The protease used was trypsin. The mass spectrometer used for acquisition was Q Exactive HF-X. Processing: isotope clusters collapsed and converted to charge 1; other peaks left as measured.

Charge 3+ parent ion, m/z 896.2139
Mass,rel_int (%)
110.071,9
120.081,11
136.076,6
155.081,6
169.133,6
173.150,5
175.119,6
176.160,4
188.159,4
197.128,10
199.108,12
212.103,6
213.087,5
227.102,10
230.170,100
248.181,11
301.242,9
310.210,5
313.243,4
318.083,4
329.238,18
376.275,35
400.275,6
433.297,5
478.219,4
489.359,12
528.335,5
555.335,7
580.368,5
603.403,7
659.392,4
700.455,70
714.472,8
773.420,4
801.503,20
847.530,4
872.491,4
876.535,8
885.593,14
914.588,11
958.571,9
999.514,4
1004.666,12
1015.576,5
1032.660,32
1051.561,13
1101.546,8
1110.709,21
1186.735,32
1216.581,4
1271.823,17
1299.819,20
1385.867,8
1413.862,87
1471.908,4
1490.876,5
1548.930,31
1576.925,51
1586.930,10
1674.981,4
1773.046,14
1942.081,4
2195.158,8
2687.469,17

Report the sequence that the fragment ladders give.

Precursor (3+) at m/z 896.2139: neutral mass 2685.620 Da.

y series, read from the C-terminus, starting from water plus a proton (19.018):
y1 376.275: +357.257 = K(+229.16)
y2 489.359: +113.084 = L/I
y3 603.403: +114.044 = N
y4 700.455: +97.052 = P
y5 801.503: +101.048 = T
y6 914.588: +113.085 = L/I
y8 1110.709: +196.121 = a gap, perhaps P + V
MH+ minus the last y ion: 1575.92 = an unresolved gap

b series read N-terminus first; origin at a proton (1.007):
b2 400.275: +399.268 = a gap, perhaps A + V, or G + L/I, after taking off the terminal +229.16
b3 528.335: +128.060 = Q
b4 885.593: +357.258 = K(+229.16)
b5 1032.660: +147.067 = F
b7 1186.735: +154.075 = a gap, perhaps G + P
b8 1299.819: +113.084 = L/I
b9 1413.862: +114.043 = N
b10 1576.925: +163.063 = Y
b12 1773.046: +196.121 = a gap, perhaps P + V

These singly charged ions give only part of the sequence: [gap 399.268]QK[TMT6plex]F[gap 154.075]LNY[gap 196.121]LTPNLK[TMT6plex]. L = Leu or Ile.

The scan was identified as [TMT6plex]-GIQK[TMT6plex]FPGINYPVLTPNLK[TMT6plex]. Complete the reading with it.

Gap 399.268 -> [TMT6plex]-GI (399.268)
Gap 154.075 -> PG (154.074)
Gap 196.121 -> PV (196.121)
Whole peptide: calculated 2685.619 Da, measured 2685.620.

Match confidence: 99%
Peak labels:
376.275 → y1 +K[TMT6plex]
489.359 → y2 +L
603.403 → y3 +N
700.455 → y4 +P
801.503 → y5 +T
914.588 → y6 +L
1110.709 → y8 +PV
400.275 → b2 +[TMT6plex]-GI
528.335 → b3 +Q
885.593 → b4 +K[TMT6plex]
1032.660 → b5 +F
1186.735 → b7 +PG
1299.819 → b8 +I
1413.862 → b9 +N
1576.925 → b10 +Y
1773.046 → b12 +PV
1004.666 → a5
1271.823 → a8
1385.867 → a9
1548.930 → a10
155.081 → int(PG)
169.133 → int(PV-CO)
197.128 → int(PV)
199.108 → int(TP)
212.103 → int(PN)
310.210 → int(PVL)
120.081 → imm(F)
136.076 → imm(Y)
230.170 → cleaved tag